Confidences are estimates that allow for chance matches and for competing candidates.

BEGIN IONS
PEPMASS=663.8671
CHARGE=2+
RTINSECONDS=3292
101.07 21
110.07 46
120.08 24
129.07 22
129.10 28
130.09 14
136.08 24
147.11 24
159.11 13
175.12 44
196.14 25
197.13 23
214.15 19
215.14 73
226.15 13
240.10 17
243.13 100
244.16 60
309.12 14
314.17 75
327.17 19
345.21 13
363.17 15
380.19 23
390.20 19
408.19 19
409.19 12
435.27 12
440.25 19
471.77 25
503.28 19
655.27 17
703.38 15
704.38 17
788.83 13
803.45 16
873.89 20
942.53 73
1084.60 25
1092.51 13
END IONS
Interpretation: IEAAPTQLLNEK [secure, 99%]
Molecular formula: C58H99N15O20
Calculated mass: 1325.7191 Da
Error: +0.4 ppm
Intensity explained: 49%
Cleavages seen: 6 of 11
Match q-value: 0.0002
Observed mass: 1325.720 Da
Order not fixed by the main ion series: I1-E2, P5-L8, N10-E11
Annotated peaks: {"y1": 147.11, "y3": 390.20, "y4": 503.28, "y8": 942.53, "y8 2+": 471.77, "y10": 1084.60, "b2": 243.13, "b3": 314.17, "y1-H2O": 129.10, "y1-NH3": 130.09, "a2": 215.14, "internal PTQ": 327.17, "internal PTQL": 440.25, "immonium Q": 101.07}

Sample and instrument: Protein cleavage by trypsin. Data were collected with HCD fragmentation on Q Exactive HF.